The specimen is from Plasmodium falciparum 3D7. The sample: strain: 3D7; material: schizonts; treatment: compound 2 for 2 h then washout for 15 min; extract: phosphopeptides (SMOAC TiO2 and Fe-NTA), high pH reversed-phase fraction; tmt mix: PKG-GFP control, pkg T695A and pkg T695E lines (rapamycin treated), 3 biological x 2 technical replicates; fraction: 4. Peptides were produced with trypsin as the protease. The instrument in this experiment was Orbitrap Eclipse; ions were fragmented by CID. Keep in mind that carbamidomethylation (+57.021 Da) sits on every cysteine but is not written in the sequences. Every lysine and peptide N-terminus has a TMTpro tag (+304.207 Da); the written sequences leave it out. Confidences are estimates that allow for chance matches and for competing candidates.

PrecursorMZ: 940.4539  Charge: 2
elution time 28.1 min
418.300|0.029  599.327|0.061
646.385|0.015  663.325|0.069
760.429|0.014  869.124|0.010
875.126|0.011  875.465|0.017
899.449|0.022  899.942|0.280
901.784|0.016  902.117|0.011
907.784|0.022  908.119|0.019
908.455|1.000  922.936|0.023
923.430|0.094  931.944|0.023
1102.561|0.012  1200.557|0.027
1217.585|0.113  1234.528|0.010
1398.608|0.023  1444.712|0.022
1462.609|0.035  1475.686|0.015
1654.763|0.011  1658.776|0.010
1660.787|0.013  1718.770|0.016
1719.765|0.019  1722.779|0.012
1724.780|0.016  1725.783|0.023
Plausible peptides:
1. INNNNNNDNIM[Oxidation]NR (very high, 99%)
Calculated monoisotopic mass: 1878.8927 Da
Backbone bonds with an ion: 6 of 12
Protein match: NE-rich protein (PF3D7_0723800, Q8IBL5)
Species: Plasmodium falciparum
Precursor neutral mass: 1878.893 Da
Assigned peaks:
  663.325 y5+
  1234.528 y10+
  1462.609 y12+
  418.300 b1+
  646.385 b3+
  760.429 b4+
  1102.561 b7+
  1217.585 b8+
  1444.712 b10+
  599.327 y5-CH4SO+
  1398.608 y12-CH4SO+
  1200.557 b8-NH3+
  908.455 parent-CH4SO++
  931.944 parent-NH3++